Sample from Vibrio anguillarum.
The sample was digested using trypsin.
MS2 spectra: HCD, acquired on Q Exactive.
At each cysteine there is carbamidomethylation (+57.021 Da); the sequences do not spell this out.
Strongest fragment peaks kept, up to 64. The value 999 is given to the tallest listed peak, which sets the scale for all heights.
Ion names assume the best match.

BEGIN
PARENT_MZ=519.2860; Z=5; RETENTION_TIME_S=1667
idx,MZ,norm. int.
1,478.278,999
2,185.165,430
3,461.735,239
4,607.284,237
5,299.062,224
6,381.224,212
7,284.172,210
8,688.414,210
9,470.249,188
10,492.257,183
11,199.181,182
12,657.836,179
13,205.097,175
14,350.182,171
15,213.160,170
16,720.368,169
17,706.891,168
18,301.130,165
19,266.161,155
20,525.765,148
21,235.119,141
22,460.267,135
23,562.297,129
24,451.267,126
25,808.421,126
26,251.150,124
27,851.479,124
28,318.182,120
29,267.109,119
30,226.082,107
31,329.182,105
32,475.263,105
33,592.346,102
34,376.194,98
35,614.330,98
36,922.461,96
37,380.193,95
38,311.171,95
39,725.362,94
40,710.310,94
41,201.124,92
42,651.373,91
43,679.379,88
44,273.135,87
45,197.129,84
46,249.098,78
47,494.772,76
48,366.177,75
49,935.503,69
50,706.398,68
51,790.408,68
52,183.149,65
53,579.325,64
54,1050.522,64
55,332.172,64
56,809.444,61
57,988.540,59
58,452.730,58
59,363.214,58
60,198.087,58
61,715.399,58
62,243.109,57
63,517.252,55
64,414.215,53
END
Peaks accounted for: 284.172: y2 +HK, 381.224: y3 +P, 478.278: y4 +P, 688.414: y6 +PI, 851.479: y7 +Y, 988.540: y8 +H, 494.772: y8 2+, 651.373: y11 2+ +SLI, 715.399: y12 2+ +Q, 213.160: b2 +LV, 592.346: b5 +EHL, 679.379: b6 +S, 808.421: b7 +E, 922.461: b8 +N, 461.735: b8 2+, 1050.522: b9 +Q, 525.765: b9 2+, 266.161: y2-H2O, 363.214: y3-H2O, 460.267: y4-H2O, 706.398: y12-H2O 2+, 706.891: y12-NH3 2+, 790.408: b7-H2O, 452.730: b8-H2O 2+, 517.252: b9-NH3 2+, 185.165: a2, 201.124: internal LS, 235.119: internal PH, 243.109: internal NQ, 249.098: internal EH-H2O, 251.150: internal HL, 267.109: internal EH, 273.135: internal HY-CO, 301.130: internal HY, 311.171: internal IQS-H2O, 329.182: internal IQS, 332.172: internal PPH, 366.177: internal VEH, 380.193: internal EHL, 414.215: internal IHY, 451.267: internal SLIH
Candidates, best first: {"LVEHLSENQIQSLIHYPIPPHK": "confident, 99%"}
Molecular formula: C119H186N32O33
Calculated mass: 2591.3860 Da
Error: +2.9 ppm
Explained intensity: 66%
Stretches of unproven order: L1-V2, E3-L5, S12-I14, P17-I18, H21-K22